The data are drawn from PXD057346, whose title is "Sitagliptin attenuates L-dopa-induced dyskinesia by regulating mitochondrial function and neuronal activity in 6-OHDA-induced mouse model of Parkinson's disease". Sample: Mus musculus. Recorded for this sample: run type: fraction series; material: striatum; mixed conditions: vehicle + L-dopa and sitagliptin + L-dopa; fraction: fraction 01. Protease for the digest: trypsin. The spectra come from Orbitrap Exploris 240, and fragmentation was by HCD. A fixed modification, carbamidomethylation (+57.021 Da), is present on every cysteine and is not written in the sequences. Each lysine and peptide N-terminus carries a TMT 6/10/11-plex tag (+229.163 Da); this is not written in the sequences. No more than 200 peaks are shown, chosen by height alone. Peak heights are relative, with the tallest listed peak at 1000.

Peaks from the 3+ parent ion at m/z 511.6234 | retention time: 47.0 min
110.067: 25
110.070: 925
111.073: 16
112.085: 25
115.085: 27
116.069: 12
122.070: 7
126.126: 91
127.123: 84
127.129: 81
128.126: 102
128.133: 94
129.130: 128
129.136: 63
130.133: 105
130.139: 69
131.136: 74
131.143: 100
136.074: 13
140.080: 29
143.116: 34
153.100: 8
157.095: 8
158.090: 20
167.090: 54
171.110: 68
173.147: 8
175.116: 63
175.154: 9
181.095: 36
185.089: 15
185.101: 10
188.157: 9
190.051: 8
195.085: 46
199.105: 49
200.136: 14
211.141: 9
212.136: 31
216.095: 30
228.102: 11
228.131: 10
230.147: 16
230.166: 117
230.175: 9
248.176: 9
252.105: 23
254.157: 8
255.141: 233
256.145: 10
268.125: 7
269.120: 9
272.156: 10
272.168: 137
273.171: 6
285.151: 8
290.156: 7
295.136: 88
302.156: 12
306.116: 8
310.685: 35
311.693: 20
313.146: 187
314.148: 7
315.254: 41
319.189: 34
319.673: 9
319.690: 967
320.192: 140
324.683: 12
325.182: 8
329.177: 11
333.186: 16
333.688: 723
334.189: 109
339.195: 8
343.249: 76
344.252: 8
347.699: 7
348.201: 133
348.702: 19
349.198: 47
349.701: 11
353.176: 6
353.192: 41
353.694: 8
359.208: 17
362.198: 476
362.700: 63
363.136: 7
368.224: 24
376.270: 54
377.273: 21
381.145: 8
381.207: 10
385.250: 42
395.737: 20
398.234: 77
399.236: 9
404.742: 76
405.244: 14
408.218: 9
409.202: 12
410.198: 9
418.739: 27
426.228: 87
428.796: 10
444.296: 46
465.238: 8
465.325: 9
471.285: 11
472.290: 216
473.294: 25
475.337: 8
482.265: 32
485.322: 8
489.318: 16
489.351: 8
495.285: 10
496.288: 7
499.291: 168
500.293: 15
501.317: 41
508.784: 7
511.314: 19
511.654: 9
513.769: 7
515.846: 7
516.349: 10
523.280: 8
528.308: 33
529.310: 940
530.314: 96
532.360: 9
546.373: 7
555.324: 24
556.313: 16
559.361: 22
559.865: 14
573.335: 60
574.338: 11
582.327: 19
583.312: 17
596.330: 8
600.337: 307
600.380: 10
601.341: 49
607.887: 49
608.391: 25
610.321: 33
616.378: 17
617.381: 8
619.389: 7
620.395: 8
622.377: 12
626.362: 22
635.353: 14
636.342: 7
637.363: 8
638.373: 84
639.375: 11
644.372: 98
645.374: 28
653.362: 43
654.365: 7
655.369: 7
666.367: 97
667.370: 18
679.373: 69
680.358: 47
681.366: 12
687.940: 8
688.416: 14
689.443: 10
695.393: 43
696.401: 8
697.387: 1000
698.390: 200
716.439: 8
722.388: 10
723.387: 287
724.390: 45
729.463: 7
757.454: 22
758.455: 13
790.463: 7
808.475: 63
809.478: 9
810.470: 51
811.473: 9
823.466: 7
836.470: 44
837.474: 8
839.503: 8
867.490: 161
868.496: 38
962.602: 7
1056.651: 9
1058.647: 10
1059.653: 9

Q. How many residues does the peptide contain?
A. It contains 12 residues.

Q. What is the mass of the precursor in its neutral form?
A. Neutral mass = 3 × (m/z − 1.00728) = 1531.848 Da.

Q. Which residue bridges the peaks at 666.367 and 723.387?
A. They sit 57.020 apart, and that matches glycine (G) (residue mass 57.021).

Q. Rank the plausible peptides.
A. LEGHGLPTNLPR [0.99]

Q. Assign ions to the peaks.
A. 175.116 = y1 | 272.168 = y2 | 385.250 = y3 | 499.291 = y4 | 600.337 = y5 | 697.387 = y6 | 349.198 = y6 2+ | 810.470 = y7 | 867.490 = y8 | 343.249 = b1 | 472.290 = b2 | 529.310 = b3 | 666.367 = b4 | 333.688 = b4 2+ | 723.387 = b5 | 362.198 = b5 2+ | 836.470 = b6 | 418.739 = b6 2+ | 158.090 = y1-NH3 | 254.157 = y2-H2O | 255.141 = y2-NH3 | 368.224 = y3-NH3 | 482.265 = y4-NH3 | 582.327 = y5-H2O | 583.312 = y5-NH3 | 679.373 = y6-H2O | 680.358 = y6-NH3 | 324.683 = b4-H2O 2+ | 353.192 = b5-H2O 2+ | 508.784 = b8-H2O 2+ | 315.254 = a1 | 444.296 = a2 | 501.317 = a3 | 638.373 = a4 | 695.393 = a5 | 808.475 = a6 | 143.116 = GL-CO internal | 167.090 = GH-CO internal | 171.110 = GL internal | 181.095 = PT-H2O internal | 195.085 = GH internal | 199.105 = PT internal | 200.136 = NL-CO internal | 211.141 = LP internal | 216.095 = TN internal | 228.131 = NL internal | 252.105 = GHG internal | 295.136 = PTN-H2O internal | 313.146 = PTN internal | 325.182 = NLP internal | 329.177 = TNL internal | 381.145 = EGHG internal | 426.228 = LPTN internal | 523.280 = PTNLP internal | 110.070 = imm H | 112.085 = imm R-NH3 | 230.166 = whole tag | 126.126 = reporter | 127.123 = reporter | 127.129 = reporter | 128.126 = reporter | 128.133 = reporter | 129.130 = reporter | 129.136 = reporter | 130.133 = reporter | 130.139 = reporter | 131.136 = reporter | 131.143 = reporter | 111.073 = imm H 13C | 256.145 = y2-NH3 13C | 273.171 = y2 13C | 314.148 = PTN internal 13C | 334.189 = b4 2+ 13C | 344.252 = b1 13C | 349.701 = y6 2+ 13C | 353.694 = b5-H2O 2+ 13C | 362.700 = b5 2+ 13C | 473.294 = b2 13C | 500.293 = y4 13C | 530.314 = b3 13C | 601.341 = y5 13C | 639.375 = a4 13C | 667.370 = b4 13C | 681.366 = y6-NH3 13C | 696.401 = a5 13C | 698.390 = y6 13C | 724.390 = b5 13C | 809.478 = a6 13C | 811.473 = y7 13C | 837.474 = b6 13C | 868.496 = y8 13C

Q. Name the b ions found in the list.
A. b1, b2, b3, b4, b5 and b6.